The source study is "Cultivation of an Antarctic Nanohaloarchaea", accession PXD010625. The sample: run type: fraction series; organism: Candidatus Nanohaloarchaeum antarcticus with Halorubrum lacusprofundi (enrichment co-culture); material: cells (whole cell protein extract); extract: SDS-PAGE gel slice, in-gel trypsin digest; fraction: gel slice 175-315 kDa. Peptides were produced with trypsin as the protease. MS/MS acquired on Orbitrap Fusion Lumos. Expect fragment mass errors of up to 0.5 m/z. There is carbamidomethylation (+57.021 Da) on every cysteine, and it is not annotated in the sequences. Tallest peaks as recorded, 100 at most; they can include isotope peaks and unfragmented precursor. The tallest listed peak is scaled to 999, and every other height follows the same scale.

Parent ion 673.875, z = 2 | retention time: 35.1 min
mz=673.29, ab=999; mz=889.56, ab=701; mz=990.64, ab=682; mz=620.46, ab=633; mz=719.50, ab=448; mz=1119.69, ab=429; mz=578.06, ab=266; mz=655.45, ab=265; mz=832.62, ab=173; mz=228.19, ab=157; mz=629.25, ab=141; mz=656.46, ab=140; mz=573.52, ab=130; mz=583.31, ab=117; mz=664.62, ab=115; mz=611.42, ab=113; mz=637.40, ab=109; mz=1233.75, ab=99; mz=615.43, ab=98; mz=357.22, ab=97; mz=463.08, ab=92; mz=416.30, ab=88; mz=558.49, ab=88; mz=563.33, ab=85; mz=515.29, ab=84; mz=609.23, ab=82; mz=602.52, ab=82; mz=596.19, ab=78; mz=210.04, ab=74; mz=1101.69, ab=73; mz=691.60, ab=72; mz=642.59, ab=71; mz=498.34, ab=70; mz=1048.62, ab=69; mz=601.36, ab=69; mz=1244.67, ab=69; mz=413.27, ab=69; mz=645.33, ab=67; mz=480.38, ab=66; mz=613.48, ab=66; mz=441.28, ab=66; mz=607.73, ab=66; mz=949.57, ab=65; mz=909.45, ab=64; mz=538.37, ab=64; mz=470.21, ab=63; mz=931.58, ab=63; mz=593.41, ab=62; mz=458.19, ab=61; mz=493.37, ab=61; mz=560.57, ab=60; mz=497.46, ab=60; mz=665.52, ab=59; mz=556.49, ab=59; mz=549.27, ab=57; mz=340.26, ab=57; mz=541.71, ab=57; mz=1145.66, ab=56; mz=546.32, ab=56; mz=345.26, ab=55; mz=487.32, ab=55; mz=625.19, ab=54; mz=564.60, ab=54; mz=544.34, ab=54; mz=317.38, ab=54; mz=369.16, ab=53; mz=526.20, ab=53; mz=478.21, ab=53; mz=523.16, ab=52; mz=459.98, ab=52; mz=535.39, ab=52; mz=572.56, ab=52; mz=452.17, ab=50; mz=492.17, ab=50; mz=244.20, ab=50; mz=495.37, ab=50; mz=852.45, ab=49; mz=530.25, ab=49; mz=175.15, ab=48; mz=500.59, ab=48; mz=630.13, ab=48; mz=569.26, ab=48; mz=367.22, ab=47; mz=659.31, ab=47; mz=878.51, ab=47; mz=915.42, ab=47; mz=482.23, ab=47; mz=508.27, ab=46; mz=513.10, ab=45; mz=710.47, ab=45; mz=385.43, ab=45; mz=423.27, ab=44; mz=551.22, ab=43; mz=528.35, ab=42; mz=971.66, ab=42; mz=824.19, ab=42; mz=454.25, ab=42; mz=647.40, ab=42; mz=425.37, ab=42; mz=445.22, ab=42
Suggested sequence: LNETGLVGFVAAR
Chance of being right: 0.99
Alternative assignments: n/a
Chemical formula: C60H99N17O18
Share of listed intensity explained: 43%
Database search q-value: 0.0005
Precursor neutral mass: 1345.735 Da
Order not shown by the fragments: none
Ions assigned:
175.15 y1
317.38 y3
416.30 y4
563.33 y5
620.46 y6
719.50 y7
832.62 y8
889.56 y9
990.64 y10
1119.69 y11
560.57 y11^2
1233.75 y12
228.19 b2
357.22 b3
458.19 b4
515.29 b5
931.58 b9
1101.69 b11
546.32 y5-17
340.26 b3-17
441.28 b4-17
498.34 b5-17
611.42 b6-17
710.47 b7-17
487.32 a5